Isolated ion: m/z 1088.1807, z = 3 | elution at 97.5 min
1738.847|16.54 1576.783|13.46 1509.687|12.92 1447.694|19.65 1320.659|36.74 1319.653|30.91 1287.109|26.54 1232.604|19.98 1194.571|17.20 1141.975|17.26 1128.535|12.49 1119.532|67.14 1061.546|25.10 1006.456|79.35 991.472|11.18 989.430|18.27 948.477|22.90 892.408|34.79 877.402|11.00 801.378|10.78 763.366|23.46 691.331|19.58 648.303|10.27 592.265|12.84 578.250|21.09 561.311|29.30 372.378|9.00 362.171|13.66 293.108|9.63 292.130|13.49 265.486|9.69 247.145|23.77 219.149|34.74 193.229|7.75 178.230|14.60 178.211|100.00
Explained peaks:
219.149: a2
247.145: b2
292.130: int. QY
362.171: b3
561.311: y4
578.250: b5
691.331: b6
763.366: y6
877.402: b7
892.408: y7
989.430: y8-NH3
1006.456: y8
1119.532: b9
1232.604: y10
1319.653: y11
1320.659: y11 M+1
1447.694: y12
1738.847: y14
Candidates, best first:
* FVDTDIWNQYLEYQQSLLNESDGK(+114.04)SR: 99%
Modifications: a diglycine remnant of ubiquitin on K24; Molecular formula: C143H212N38O50; Calculated mass: 3261.5214 Da; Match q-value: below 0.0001; Taxon: Homo sapiens; Residues the ladder does not order: F1-V2, T4-D5, N8-Q9, Y10-E12, Y13-Q14, S21-D22, G23-R26

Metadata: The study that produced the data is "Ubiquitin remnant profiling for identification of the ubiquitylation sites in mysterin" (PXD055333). Taxonomy: Homo sapiens. Sample details: strain: HEK293T; material: cells; genotype: mysterin wild type overexpression; extract: K-ε-GG ubiquitin remnant peptide enrichment. The protease here was trypsin. Recorded with HCD fragmentation (instrument: Orbitrap Fusion Lumos).